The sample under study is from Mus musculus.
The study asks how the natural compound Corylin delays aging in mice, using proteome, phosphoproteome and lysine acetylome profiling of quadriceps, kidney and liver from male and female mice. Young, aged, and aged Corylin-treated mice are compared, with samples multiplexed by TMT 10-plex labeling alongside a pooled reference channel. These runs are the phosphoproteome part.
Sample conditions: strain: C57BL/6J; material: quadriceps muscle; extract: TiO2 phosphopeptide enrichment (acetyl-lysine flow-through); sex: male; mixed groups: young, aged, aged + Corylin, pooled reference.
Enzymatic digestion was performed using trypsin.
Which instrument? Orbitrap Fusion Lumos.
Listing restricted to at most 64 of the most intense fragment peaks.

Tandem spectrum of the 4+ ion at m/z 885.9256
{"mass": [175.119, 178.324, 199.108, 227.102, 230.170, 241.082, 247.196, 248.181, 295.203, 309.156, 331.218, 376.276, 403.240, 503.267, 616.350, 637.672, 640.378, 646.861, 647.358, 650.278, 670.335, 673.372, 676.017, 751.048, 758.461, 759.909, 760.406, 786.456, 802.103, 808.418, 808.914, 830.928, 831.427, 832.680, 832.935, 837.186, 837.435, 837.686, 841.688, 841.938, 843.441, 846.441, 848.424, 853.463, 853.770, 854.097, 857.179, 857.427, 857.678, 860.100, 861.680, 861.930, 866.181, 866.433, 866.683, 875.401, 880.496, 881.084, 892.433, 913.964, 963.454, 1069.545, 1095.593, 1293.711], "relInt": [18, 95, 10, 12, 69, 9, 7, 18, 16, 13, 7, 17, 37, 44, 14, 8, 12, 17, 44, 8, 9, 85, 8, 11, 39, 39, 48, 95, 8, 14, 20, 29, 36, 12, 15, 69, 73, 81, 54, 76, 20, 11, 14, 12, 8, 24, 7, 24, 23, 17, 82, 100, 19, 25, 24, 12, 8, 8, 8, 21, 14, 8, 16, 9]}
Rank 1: (+229.16)-TGDLGIPPNPEDRS(+79.97)PS(+79.97)PEPIYNSEGK(+229.16)R 90%
Modifications: a TMT 6/10/11-plex tag on the N-terminus, phosphorylation on S14, phosphorylation on S16 and a TMT 6/10/11-plex tag on K26
Error: -0.2 ppm
Matched intensity: 34%
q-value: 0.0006
Source protein: Splicing factor 1 (Sf1, Q64213)
Organism: Mus musculus
Observed mass: 3539.673 Da
Residues whose order the peaks leave open: G2-D3, P7-S16, P17-E18, P19-N22, S23-E24, G25-K26
Fragment assignments: y1 175.119, cleaved tag 230.170, y3^2 295.203, int. PPN 309.156, b1 331.218, y5^2 403.240, b3 503.267, b4 616.350, y9^2 646.861, int. PPNPED 650.278, b5 673.372, a6 758.461, y11^2 759.909, y11^2 iso1 760.406, b6 786.456, b14-98^2 830.928, b14-98^2 iso1 831.427